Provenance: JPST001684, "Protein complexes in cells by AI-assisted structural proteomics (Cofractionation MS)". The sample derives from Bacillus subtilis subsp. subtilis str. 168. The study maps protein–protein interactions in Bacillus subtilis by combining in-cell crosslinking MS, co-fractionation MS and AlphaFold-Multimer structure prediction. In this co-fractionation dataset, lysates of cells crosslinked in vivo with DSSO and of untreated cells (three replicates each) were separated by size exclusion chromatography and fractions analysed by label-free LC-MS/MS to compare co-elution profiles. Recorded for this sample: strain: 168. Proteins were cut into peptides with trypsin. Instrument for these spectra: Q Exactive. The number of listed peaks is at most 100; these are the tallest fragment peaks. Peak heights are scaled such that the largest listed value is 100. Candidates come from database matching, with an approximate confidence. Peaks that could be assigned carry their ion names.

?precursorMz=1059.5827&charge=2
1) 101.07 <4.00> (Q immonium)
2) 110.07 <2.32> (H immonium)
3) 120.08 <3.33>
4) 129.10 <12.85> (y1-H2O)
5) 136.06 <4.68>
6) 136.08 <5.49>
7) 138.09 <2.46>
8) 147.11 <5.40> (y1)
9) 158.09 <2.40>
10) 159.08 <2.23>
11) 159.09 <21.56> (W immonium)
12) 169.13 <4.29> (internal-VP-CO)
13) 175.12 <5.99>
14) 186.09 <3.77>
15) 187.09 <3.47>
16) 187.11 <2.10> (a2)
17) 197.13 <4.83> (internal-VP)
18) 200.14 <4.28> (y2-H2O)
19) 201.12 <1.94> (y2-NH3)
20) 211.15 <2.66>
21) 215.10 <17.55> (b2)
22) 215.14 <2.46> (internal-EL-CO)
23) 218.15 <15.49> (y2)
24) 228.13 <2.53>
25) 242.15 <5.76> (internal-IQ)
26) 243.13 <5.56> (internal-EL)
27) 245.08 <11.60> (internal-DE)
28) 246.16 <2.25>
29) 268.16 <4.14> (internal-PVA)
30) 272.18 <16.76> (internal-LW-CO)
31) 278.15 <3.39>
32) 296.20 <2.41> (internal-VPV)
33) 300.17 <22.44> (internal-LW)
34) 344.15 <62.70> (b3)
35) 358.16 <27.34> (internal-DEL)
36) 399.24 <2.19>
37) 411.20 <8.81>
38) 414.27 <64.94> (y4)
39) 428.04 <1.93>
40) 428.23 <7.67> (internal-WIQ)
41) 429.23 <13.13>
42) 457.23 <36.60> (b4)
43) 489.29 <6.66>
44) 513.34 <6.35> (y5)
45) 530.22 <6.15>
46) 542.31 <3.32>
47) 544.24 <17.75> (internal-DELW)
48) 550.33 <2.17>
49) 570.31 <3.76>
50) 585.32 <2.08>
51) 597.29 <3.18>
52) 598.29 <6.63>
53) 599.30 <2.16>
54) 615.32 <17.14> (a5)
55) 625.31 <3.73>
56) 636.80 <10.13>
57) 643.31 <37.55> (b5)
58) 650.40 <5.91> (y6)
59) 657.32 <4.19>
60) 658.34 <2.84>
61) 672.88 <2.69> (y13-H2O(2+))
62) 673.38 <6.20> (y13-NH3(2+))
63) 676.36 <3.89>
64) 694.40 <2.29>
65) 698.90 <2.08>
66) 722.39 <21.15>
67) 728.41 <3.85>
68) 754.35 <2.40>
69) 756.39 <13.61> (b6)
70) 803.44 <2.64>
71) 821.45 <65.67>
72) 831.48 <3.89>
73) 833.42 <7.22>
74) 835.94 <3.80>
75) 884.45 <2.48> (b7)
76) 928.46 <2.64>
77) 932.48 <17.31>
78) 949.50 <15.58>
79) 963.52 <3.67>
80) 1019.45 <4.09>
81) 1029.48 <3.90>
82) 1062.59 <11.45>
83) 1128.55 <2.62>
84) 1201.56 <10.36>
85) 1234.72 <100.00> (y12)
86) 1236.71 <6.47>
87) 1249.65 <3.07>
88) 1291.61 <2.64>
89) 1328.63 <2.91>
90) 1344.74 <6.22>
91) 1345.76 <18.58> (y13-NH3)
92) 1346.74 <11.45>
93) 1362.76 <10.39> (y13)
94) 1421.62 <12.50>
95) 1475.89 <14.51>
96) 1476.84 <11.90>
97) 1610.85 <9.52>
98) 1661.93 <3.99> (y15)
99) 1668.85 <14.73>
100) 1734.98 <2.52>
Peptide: VDELWIQPSSSLLHVPVAK
How sure: 0.99
Close rivals: none close
Modified residues: none | Chemical formula: C98H156N24O28 | Monoisotopic mass: 2117.1521 Da | Precursor mass error: -0.6 ppm | Explained intensity: 59% | Bonds covered: 11 of 18 | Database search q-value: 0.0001 | From protein: 5-methyltetrahydropteroyltriglutamate--homocysteine methyltransferase (metE, P80877) | Residues: 315-333 | Stretches of unproven order: V1-D2, P8-L13, P16-V17